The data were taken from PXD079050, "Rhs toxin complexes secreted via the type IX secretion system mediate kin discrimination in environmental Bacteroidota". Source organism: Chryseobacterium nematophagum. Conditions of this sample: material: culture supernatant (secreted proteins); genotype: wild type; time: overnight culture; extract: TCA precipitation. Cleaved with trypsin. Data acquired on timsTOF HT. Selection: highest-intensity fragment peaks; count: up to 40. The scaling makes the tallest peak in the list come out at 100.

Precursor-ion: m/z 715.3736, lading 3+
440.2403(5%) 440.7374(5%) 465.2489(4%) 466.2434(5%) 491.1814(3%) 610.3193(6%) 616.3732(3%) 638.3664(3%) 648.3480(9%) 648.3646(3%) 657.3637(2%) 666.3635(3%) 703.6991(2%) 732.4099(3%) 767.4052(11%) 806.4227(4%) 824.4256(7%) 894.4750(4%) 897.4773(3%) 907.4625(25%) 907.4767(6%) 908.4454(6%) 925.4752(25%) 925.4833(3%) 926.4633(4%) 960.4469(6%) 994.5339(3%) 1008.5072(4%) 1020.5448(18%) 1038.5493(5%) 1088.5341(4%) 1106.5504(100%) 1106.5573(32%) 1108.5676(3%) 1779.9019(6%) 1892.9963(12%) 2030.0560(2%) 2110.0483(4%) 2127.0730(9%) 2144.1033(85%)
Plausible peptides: {"NHLTSLTGTLPN[Deamidated]YDNNKLK": "85%"}
Modifications: deamidation on N12
Formula: C93H150N26O32
Calculated mass: 2143.0909 Da
Matched intensity: 77%
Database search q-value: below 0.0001
What each peak is: {"b4": 466.2434, "y10^2": 610.3193, "y5": 616.3732, "a6": 638.3664, "b6-H2O": 648.3480, "b6": 666.3635, "b7": 767.4052, "b8-H2O": 806.4227, "b8": 824.4256, "y7": 894.4750, "a9": 897.4773, "b9-H2O": 907.4625, "b9-NH3": 908.4454, "b9": 925.4752, "b10-H2O": 1020.5448, "b10": 1038.5493, "y9-H2O": 1088.5341, "y9": 1106.5504, "y16": 1779.9019, "y17": 1892.9963, "y18": 2030.0560, "precursor": 2144.1033}